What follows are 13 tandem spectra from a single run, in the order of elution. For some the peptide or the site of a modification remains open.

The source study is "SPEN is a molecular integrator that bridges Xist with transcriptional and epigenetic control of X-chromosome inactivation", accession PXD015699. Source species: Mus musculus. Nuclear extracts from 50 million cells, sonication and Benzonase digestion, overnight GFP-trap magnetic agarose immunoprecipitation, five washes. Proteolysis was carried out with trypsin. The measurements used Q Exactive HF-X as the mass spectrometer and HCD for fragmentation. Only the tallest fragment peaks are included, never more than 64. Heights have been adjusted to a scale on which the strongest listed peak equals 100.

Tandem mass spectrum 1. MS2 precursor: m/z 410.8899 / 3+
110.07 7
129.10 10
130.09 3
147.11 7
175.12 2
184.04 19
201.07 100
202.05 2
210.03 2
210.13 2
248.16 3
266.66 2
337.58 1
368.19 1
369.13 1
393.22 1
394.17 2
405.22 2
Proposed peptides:
1. RKPDSDGRTAK | 0.60
2. anything else | 0.40
Neutral mass: 1229.648 Da
Matched peaks: 147.11 y1, 266.66 y5^2, 129.10 y1-H2O, 130.09 y1-NH3, 405.22 prec-NH3^3

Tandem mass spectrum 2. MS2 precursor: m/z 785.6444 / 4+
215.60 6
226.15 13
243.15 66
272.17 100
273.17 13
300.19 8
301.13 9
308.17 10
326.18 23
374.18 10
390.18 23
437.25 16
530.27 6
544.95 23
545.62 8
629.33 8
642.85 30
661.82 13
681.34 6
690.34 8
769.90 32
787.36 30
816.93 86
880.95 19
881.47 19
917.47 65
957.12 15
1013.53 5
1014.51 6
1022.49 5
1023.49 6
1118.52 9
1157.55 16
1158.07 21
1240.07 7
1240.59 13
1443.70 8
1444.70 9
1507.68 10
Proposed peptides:
1. GGKM[+15.9949]PGGPKPGGGPGMGAPGGHPKPPHRGGGEPR | 0.40
2. GGKMPGGPKPGGGPGM[+15.9949]GAPGGHPKPPHRGGGEPR | 0.20
3. anything else | 0.40
The peaks do not settle the modification site.
Neutral mass: 3138.548 Da
Matched peaks under the best match: 272.17 y2, 530.27 y10^2, 642.85 y12^2, 816.93 y16^2, 544.95 y16^3, 880.95 y18^2, 917.47 y30^3, 243.15 b3, 390.18 b4, 690.34 b16^2, 1014.51 y21-H2O^2, 326.18 b4-CH4SO, 226.15 int(PK), 437.25 int(PGGPK)

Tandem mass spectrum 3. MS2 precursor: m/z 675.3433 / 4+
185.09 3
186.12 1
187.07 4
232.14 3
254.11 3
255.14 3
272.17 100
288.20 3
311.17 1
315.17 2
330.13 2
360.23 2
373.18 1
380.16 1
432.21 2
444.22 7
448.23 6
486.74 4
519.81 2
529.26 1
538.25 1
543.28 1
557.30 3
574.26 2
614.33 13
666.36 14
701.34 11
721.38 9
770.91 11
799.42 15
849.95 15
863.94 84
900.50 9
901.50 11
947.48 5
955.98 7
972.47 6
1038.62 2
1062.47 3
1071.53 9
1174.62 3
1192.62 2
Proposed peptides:
1. TLRQQTSSRPQASVGEPSSSGLGDPR | 0.90
Mods: none
Precursor error: +0.4 ppm
Intensity explained: 72%
Neutral mass: 2697.344 Da
Matched peaks: 272.17 y2, 444.22 y4, 557.30 y5, 614.33 y6, 972.47 y10, 486.74 y10^2, 186.12 b3^2, 721.38 b13^2, 770.91 b14^2, 799.42 b15^2, 863.94 b16^2, 955.98 b18^2, 1071.53 b21^2, 255.14 y2-NH3, 185.09 int(PS), 187.07 int(GE), 315.17 int(ASVG)

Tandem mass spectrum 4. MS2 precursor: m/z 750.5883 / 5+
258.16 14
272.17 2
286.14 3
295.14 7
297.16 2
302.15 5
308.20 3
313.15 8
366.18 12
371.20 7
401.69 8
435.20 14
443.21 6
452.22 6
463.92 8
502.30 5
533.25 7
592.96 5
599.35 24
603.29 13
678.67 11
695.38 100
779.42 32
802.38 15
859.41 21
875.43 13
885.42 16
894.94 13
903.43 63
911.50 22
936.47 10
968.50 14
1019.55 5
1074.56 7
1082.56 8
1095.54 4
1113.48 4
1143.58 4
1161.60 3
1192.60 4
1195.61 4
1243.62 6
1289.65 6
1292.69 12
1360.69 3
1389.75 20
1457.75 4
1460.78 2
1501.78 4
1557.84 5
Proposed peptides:
1. RYDPAQATPPPPPLPSQYSQPAPPLSSSSLHIHSK | 0.90
Mods: none
Precursor error: +1.1 ppm
Intensity explained: 73%
Neutral mass: 3747.905 Da
Matched peaks: 371.20 y3, 1082.56 y10, 1292.69 y12, 1389.75 y13, 695.38 y13^2, 463.92 y13^3, 1460.78 y14, 1557.84 y15, 779.42 y15^2, 968.50 y18^2, 435.20 b3, 603.29 b5, 302.15 b5^2, 366.18 b6^2, 802.38 b7, 401.69 b7^2, 903.43 b8, 452.22 b8^2, 1501.78 b14, 885.42 b8-H2O, 443.21 b8-H2O^2, 875.43 a8, 295.14 int(PSQ-H2O), 297.16 int(PAQ), 308.20 int(PPL), 313.15 int(PSQ), 502.30 int(PPPPL), 599.35 int(PPPPPL)

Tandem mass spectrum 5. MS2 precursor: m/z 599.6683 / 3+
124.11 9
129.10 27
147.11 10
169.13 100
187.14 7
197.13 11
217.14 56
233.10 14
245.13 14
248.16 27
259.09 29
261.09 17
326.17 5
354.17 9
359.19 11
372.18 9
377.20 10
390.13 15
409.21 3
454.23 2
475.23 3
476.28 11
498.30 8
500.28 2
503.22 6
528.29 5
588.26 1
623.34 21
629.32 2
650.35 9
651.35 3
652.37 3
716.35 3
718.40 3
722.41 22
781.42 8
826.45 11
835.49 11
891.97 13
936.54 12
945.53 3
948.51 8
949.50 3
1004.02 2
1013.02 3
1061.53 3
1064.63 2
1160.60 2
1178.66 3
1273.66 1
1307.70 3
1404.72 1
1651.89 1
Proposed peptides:
1. RLLDPGEAPVVPVYSGK | 0.90
Mods: none
Precursor error: -0.1 ppm
Intensity explained: 13%
Neutral mass: 1795.983 Da
Matched peaks: 147.11 y1, 454.23 y4, 650.35 y6, 945.53 y9, 498.30 b4, 652.37 b6, 781.42 b7, 949.50 b9, 129.10 y1-H2O, 500.28 y10-NH3^2
Likely also present: LMEEIMSEKENKTIVFVETK, charge 4, m/z 600.31; its peaks: 245.13 b2, 248.16 y2, 377.20 y3, 503.22 b4, 623.34 y5, 722.41 y6, 835.49 y7, 936.54 y8, 1064.63 y9, 1651.89 y14

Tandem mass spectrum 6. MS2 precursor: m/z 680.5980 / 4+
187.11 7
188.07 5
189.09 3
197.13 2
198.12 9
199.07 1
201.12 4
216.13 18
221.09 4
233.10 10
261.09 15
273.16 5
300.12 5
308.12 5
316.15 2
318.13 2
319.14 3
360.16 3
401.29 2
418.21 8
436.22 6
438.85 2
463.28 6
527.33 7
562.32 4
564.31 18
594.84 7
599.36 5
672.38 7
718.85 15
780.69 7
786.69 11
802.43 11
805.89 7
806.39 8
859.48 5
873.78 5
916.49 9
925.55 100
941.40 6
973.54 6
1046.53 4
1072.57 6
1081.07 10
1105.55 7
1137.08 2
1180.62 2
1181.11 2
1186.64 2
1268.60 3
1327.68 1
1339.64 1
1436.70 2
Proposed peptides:
1. MEVAQSELDIYLSRHNTAVSQLSK | 0.90
Mods: none
Precursor error: -0.7 ppm
Intensity explained: 20%
Neutral mass: 2718.363 Da
Matched peaks: 562.32 y5, 802.43 y14^2, 916.49 y16^2, 1081.07 y19^2, 1180.62 y21^2, 261.09 b2, 360.16 b3, 216.13 y2-H2O, 233.10 a2

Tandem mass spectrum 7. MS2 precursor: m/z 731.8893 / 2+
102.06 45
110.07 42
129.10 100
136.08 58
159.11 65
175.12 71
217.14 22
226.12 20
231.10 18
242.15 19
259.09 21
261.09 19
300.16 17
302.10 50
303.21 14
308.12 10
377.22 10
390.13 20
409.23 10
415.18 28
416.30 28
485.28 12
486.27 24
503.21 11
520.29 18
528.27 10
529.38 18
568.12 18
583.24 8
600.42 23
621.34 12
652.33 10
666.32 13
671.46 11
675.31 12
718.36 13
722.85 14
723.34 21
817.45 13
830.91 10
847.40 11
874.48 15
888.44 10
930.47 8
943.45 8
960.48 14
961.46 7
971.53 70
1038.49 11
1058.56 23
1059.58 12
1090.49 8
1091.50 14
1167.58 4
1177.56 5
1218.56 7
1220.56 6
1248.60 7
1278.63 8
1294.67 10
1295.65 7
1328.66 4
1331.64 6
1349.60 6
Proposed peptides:
1. ALGYSPGPVTPFTR | 0.99
Mods: none
Precursor error: +1.7 ppm
Intensity explained: 28%
Neutral mass: 1461.764 Da
Matched peaks: 175.12 y1, 520.29 y4, 621.34 y5, 817.45 y7, 409.23 y7^2, 874.48 y8, 971.53 y9, 486.27 y9^2, 1058.56 y10, 242.15 b3, 308.12 int(GYS), 136.08 Imm-Y

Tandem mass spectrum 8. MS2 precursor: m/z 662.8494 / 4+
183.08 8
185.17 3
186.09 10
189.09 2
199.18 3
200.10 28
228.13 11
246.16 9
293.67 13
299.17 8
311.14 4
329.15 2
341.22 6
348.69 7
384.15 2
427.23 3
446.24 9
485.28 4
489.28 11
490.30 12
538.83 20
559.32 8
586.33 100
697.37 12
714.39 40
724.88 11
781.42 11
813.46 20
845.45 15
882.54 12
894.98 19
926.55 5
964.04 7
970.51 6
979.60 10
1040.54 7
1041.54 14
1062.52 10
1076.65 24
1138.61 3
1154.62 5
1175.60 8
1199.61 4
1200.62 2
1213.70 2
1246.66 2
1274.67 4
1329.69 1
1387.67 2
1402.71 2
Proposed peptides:
1. ANSTSNFSQALDKAHPPPLLLAEAR | 0.90
Mods: none
Precursor error: -1.3 ppm
Intensity explained: 25%
Neutral mass: 2647.368 Da
Matched peaks: 246.16 y2, 446.24 y4, 559.32 y5, 882.54 y8, 979.60 y9, 490.30 y9^2, 1076.65 y10, 538.83 y10^2, 1213.70 y11, 964.04 y18^2, 186.09 b2, 697.37 b20^3

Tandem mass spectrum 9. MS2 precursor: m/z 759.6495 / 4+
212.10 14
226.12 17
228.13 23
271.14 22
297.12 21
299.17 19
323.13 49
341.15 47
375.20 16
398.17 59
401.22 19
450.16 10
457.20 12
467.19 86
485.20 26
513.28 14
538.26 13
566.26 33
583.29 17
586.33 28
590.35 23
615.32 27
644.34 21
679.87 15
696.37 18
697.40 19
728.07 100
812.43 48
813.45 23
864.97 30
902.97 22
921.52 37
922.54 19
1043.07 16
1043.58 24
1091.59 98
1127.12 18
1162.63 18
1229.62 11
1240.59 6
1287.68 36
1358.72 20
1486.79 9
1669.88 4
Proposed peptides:
1. [-17.0265]-QTQGSVQAAPGWIELKAPNLHEALHQTK | 0.99
Mods: cyclisation to pyroglutamate on the N-terminus
Precursor error: +2.1 ppm
Intensity explained: 75%
Neutral mass: 3034.569 Da
Matched peaks: 513.28 y4, 697.40 y6, 1287.68 y11, 644.34 y11^2, 1358.72 y12, 679.87 y12^2, 1486.79 y13, 864.97 y15^2, 921.52 y16^2, 1043.07 y18^2, 1091.59 y19^2, 728.07 y19^3, 1127.12 y20^2, 1162.63 y21^2, 341.15 b3, 398.17 b4, 485.20 b5, 323.13 b3-H2O, 467.19 b5-H2O, 566.26 b6-H2O, 212.10 int(PN), 226.12 int(APG), 228.13 int(VQ), 271.14 int(QAA), 299.17 int(VQA), 583.29 int(PGWIE), 696.37 int(PGWIEL), 1043.58 y18^2 isotope

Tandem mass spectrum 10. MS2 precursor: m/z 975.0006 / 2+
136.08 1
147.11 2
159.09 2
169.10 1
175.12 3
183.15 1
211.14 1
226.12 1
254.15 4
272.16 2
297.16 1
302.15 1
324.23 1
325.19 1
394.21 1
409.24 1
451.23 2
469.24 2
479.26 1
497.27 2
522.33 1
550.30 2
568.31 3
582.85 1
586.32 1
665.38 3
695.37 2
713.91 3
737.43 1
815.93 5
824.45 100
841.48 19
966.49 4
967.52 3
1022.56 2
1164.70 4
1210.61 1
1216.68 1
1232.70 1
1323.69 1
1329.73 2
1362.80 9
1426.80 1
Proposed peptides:
1. WDPARLNESTTFVLGSR | 0.90
Mods: none
Precursor error: +3.3 ppm
Intensity explained: 60%
Neutral mass: 1947.987 Da
Matched peaks: 175.12 y1, 967.52 y9, 1210.61 y11, 1323.69 y12, 824.45 y15^2, 302.15 y3-NH3, 815.93 y15-NH3^2, 966.49 prec-NH3^2, 169.10 int(PA), 159.09 Imm-W

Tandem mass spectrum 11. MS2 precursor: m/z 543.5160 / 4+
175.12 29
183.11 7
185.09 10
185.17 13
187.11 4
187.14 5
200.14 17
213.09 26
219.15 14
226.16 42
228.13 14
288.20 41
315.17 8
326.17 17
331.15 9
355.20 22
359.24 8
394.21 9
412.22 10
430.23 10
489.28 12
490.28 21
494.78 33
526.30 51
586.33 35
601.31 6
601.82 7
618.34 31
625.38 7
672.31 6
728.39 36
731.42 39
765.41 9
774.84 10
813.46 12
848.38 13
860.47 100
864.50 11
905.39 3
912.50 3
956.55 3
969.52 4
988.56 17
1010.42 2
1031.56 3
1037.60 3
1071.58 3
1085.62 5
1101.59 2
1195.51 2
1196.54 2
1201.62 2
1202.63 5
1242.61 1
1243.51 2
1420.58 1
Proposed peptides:
1. HTM[+15.9949]M[+15.9949]FSATFPKEIQMLAR | 0.90
Mods: oxidation on M3 and oxidation on M4
Precursor error: -1.1 ppm
Intensity explained: 37%
Neutral mass: 2170.035 Da
Matched peaks: 175.12 y1, 359.24 y3, 490.28 y4, 618.34 y5, 731.42 y6, 860.47 y7, 988.56 y8, 494.78 y8^2, 601.31 y5-NH3, 355.20 int(PKE)
Likely also present: AGVSQVLNRLTFASTLSHLR, charge 4, m/z 543.31; its peaks: 228.13 b3, 288.20 y2, 315.17 b4, 625.38 y5, 813.46 y7, 1031.56 y9

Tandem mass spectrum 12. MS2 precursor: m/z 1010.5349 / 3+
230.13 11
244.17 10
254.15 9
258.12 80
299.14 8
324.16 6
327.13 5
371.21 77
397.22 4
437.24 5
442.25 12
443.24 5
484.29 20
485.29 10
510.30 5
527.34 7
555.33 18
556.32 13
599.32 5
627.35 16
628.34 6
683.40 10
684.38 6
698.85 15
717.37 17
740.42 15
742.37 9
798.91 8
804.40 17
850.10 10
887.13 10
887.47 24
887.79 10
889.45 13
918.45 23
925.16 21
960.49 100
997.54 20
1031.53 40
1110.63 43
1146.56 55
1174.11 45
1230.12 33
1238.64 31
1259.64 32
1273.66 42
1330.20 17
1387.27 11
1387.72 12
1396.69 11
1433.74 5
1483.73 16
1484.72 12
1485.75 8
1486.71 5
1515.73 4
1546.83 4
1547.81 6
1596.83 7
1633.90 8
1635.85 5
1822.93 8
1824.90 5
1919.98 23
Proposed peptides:
1. AWLLAQGKELPPELSHLDLNSPMREGK | 0.99
Mods: none
Precursor error: +0.8 ppm
Intensity explained: 74%
Neutral mass: 3028.583 Da
Matched peaks: 717.37 y6, 804.40 y7, 918.45 y8, 1031.53 y9, 1146.56 y10, 1259.64 y11, 1396.69 y12, 698.85 y12^2, 1483.73 y13, 742.37 y13^2, 1596.83 y14, 798.91 y14^2, 1822.93 y16, 1919.98 y17, 960.49 y17^2, 1174.11 y21^2, 1273.66 y23^2, 1330.20 y24^2, 887.13 y24^3, 258.12 b2, 371.21 b3, 484.29 b4, 555.33 b5, 683.40 b6, 740.42 b7, 997.54 b9, 1110.63 b10, 1633.90 b15, 1433.74 b26-NH3^2, 230.13 a2, 527.34 a5, 324.16 int(PPE), 437.24 int(ELPP), 887.47 y24^3 isotope

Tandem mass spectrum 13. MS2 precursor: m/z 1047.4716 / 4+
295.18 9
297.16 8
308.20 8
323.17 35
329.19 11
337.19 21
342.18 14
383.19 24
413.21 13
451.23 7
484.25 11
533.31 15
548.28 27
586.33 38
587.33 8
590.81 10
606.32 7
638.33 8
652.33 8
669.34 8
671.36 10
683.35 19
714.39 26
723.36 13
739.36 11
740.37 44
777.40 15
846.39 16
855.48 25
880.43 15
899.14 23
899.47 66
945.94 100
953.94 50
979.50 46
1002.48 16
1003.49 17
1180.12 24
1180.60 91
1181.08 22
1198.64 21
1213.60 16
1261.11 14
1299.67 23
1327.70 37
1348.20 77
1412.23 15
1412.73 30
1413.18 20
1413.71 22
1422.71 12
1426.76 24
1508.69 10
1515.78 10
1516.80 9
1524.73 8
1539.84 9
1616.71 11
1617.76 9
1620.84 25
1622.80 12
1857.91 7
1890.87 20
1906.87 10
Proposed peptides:
1. LAMEQEQM[+15.9949]GKDESSEIEMTIPGLDWGMEEVMQKDQK | 0.30
2. LAMEQEQMGKDESSEIEM[+15.9949]TIPGLDWGMEEVMQKDQK | 0.20
3. LAM[+15.9949]EQEQMGKDESSEIEMTIPGLDWGMEEVMQKDQK | 0.10
4. anything else | 0.40
The peaks do not settle the modification site.
Neutral mass: 4185.857 Da
Matched peaks under the best match: 777.40 y6, 1508.69 y12, 1890.87 y16, 945.94 y16^2, 1002.48 y17^2